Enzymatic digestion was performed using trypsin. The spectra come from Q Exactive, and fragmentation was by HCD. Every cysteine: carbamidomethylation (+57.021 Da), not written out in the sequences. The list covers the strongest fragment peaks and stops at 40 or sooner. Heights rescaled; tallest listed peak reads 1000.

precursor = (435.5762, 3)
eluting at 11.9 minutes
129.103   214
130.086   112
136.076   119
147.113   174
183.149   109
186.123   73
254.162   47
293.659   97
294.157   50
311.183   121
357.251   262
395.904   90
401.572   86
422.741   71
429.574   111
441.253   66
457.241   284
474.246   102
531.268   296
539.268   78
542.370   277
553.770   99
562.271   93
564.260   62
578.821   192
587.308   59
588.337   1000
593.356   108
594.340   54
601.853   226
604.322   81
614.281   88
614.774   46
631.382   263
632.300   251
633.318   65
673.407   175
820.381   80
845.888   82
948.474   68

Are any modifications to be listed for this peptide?
No, nothing to report.

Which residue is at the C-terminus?
K, that is, lysine.

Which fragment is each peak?
531.268 (b5) | 542.370 (y5) | 357.251 (y3) | 129.103 (y1-H2O) | 673.407 (y6) | 147.113 (y1) | 311.183 (b3) | 136.076 (imm(Y)) | 130.086 (y1-NH3) | 429.574 (prec-H2O^3) | 474.246 (b4) | 820.381 (b8) | 948.474 (b9) | 294.157 (b3-NH3) | 254.162 (b2)

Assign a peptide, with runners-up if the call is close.
* RPGYGTMGKPIK (0.99)

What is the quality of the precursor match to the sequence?
Calculated m/z: 435.5763; error: -0.2 ppm.